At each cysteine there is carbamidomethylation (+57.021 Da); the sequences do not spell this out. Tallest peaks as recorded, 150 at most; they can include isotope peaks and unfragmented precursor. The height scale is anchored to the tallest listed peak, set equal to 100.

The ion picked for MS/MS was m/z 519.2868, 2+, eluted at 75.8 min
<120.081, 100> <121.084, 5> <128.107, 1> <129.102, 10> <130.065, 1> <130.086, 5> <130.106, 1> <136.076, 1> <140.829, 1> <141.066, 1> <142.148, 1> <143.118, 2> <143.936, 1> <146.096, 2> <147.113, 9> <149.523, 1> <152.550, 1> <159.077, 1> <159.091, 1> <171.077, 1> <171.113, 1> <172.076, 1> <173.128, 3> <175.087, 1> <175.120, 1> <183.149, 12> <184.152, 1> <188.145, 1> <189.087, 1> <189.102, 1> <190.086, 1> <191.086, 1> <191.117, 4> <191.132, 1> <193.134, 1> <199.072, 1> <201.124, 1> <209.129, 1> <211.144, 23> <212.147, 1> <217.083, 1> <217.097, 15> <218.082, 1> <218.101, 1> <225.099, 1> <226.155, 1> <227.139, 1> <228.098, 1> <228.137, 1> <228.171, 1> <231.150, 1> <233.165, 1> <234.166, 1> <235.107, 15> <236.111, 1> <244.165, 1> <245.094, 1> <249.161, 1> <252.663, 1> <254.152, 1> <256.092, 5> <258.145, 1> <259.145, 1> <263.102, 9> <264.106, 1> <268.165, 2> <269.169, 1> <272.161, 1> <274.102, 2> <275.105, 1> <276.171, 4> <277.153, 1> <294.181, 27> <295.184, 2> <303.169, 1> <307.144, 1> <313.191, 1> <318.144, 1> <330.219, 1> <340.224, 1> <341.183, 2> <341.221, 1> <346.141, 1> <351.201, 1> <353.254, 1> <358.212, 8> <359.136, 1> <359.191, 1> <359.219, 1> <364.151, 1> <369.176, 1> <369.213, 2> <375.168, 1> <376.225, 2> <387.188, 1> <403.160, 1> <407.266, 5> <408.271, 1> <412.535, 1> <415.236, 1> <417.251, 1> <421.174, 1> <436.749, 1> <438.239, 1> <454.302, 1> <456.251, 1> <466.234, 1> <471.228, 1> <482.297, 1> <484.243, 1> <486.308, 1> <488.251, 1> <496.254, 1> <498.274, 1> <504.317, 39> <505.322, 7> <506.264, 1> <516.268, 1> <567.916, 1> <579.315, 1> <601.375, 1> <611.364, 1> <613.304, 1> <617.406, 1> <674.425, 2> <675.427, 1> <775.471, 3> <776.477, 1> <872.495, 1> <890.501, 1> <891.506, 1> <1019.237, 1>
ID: FDTGIPLFK, probability 99%
Mods: none; Formula: C51H76N10O13; Calculated monoisotopic mass: 1036.5593 Da; Bonds covered: 8 of 8; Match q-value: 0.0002; From protein: GMP synthase [glutamine-hydrolyzing] (guaA, Q73LZ4); Protein positions: 124-132; Species: Treponema denticola
Fragment matches: F immonium (120.081), y4 (504.317), y2 (294.181), internal-IP (211.144), a2 (235.107), internal-IP-28 (183.149), y1-18 (129.102), b2 (263.102), y1 (147.113), internal-PLF (358.212), y4 isotope (505.322), y1-17 (130.086), internal-DTG-18 (256.092), F immonium isotope (121.084), y3 (407.266), y2-18 (276.171), y7 (775.471), y2 isotope (295.184), internal-DTG (274.102), y6 (674.425), internal-GIP (268.165), internal-GI-28 (143.118), internal-TGIP (369.213), y8 (890.501), y8-18 (872.495), internal-TGI (272.161), y7 isotope (776.477), internal-DT-18 (199.072), internal-TG (159.077), a2 isotope (236.111), y5 (617.406), y4-18 (486.308), internal-TGI-18 (254.152), internal-IP isotope (212.147), b2 isotope (264.106), b4-18 (403.160), internal-DT (217.083), b3 (364.151), y2-17 (277.153), y1-18 isotope (130.106), y3 isotope (408.271), y4^2+ (252.663), y8-18^2+ (436.749), internal-DT-28 (189.087), b4 (421.174), b3-18 (346.141), internal-GI (171.113), y6 isotope (675.427), internal-DTG isotope (275.105), b6-18 (613.304), b2-18 (245.094), internal-IP-28 isotope (184.152), internal-DTGI (387.188), internal-TG-18 (141.066), y8 isotope (891.506), internal-GIP isotope (269.169), internal-PLF isotope (359.219)

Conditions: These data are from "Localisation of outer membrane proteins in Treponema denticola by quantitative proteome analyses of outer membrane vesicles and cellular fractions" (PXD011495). Material from Treponema denticola ATCC 35405 was analysed. Protease used: trypsin. Spectra from Q Exactive.